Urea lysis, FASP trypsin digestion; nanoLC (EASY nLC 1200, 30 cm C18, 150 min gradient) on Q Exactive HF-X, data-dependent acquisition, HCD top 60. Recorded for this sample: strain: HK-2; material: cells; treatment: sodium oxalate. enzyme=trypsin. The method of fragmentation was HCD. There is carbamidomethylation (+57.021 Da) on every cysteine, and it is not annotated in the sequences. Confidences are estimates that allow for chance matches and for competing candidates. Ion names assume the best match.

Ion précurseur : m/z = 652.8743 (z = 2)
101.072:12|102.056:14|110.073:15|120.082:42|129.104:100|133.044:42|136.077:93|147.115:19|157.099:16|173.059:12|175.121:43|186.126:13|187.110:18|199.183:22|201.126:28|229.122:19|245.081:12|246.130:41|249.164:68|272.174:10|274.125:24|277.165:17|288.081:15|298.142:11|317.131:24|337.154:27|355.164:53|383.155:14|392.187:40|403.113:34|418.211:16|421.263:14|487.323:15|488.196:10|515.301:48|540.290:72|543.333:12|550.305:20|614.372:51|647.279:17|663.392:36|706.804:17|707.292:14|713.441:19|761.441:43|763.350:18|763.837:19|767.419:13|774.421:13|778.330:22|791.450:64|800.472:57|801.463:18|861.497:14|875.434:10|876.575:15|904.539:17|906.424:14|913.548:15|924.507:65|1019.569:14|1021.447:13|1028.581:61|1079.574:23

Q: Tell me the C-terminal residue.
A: Arginine (R)

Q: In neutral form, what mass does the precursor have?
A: 1303.734 Da; that is (m/z − 1.00728) times 2.

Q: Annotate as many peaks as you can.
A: 175.121 (y1 +R); 272.174 (y2 +P); 543.333 (y5 +VAT); 614.372 (y6 +A); 713.441 (y7 +V); 800.472 (y8 +S); 913.548 (y9 +I); 1028.581 (y10 +D); 392.187 (b3 +YID); 861.497 (b8); 249.164 (a2); 136.077 (immonium Y)

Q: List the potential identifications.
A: YIDISVAVATPR
How sure: 0.99
Not ruled out: none

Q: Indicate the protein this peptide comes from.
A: Dihydrolipoyllysine-residue succinyltransferase component of 2-oxoglutarate dehydrogenase complex, mitochondrial (DLST, P36957), residues 314 to 325.

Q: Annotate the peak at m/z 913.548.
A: m/z 913.548, ion y9, the last 9 residues (ISVAVATPR), charge 1+.

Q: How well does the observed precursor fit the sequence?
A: The m/z calculates to 652.8641, so the error is +15.7 ppm.

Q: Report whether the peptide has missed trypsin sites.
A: None.